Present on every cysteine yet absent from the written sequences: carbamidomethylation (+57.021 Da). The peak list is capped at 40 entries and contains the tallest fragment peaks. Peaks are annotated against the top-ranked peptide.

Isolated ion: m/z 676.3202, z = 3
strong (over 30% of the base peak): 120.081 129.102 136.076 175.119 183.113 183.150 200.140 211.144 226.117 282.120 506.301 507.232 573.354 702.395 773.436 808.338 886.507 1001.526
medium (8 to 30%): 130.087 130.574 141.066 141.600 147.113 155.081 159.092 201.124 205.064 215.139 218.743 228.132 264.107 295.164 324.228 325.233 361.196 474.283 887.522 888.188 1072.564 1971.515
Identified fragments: 773.436 = y6 | 282.120 = b3 | 175.119 = y1 | 507.232 = b6 | 573.354 = y4 | 886.507 = y7 | 702.395 = y5 | 226.117 = int. PGA | 808.338 = b9 | 1001.526 = y8 | 1072.564 = y9 | 159.092 = imm. W | 361.196 = y2 | 474.283 = y3 | 264.107 = b3-18 | 155.081 = int. PG | 205.064 = int. M(ox)G
Call: SGHPGAPM(ox)GM(ox)ADIAEVLWR
Conf.: 99%
Modified residues: oxidation on M8 and oxidation on M10 | Mass error: -0.6 ppm | Matched intensity: 50% | Bonds covered: 12 of 18 | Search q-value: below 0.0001 | Source protein: Transketolase (tktA, B4EUH6) | Position in protein: 24-42 | Neutral mass: 2025.939 Da | Stretches of unproven order: S1-H3, P4-A6, P7-G9

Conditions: Organisms in this study: Candida albicans and Proteus mirabilis HI4320. Conditions of this sample: strain: HI4320; medium: KBM cell culture medium; treatment: none (unconditioned medium); time: 5 h. Enzyme: trypsin. MS instrument: Q Exactive HF.